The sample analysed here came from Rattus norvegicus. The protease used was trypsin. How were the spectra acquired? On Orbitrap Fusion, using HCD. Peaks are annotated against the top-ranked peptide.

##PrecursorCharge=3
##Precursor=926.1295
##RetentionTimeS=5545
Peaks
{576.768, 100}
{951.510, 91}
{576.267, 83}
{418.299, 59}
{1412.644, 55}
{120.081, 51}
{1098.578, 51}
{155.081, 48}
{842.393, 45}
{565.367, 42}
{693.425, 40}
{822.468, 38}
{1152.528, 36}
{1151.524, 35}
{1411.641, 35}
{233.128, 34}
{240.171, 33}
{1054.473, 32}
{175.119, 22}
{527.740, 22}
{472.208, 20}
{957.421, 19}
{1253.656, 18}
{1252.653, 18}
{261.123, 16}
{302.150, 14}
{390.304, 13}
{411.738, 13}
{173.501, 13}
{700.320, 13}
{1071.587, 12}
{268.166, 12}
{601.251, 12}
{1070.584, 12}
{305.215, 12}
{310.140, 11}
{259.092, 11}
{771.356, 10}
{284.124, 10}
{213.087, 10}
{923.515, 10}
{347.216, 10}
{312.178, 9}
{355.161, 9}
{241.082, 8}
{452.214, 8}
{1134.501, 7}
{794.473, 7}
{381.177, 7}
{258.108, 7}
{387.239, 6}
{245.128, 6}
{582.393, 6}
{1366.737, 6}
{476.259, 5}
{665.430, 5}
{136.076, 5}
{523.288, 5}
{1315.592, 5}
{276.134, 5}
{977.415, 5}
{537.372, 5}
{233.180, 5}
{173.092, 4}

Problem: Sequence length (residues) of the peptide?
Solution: 21 residues long.

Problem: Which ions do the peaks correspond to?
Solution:
120.081	imm F
136.076	imm Y
155.081	PG internal
175.119	y1
213.087	PD internal
233.128	PY-CO internal
241.082	EE-H2O internal
245.128	FP internal
258.108	QE internal
259.092	EE internal
261.123	PY internal
268.166	PGI internal
276.134	FQ internal
284.124	PDA internal
302.150	FPG internal
305.215	cleaved tag
310.140	PPD internal
312.178	y2
355.161	PDAA internal
381.177	PPDA internal
390.304	a1
418.299	b1
452.214	PPDAA internal
472.208	y3
527.740	y9++
537.372	a2
565.367	b2
576.267	y10++
576.768	y10++ 13C
601.251	y4
665.430	a3
693.425	b3
700.320	y5
771.356	y6
794.473	a4
822.468	b4
842.393	y7
923.515	a5
951.510	b5
957.421	y8
1054.473	y9
1070.584	a6
1071.587	a6 13C
1098.578	b6
1134.501	y10-NH3
1151.524	y10
1152.528	y10 13C
1252.653	b8
1253.656	b8 13C
1411.641	y12
1412.644	y12 13C

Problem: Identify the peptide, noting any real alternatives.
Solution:
1. [+304.2071]-LFQEEFPGIPYPPDAAVEC[+57.0215]HR - 99%

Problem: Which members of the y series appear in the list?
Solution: y1, y2, y3, y4, y5, y6, y7, y8, y9, y10 and y12.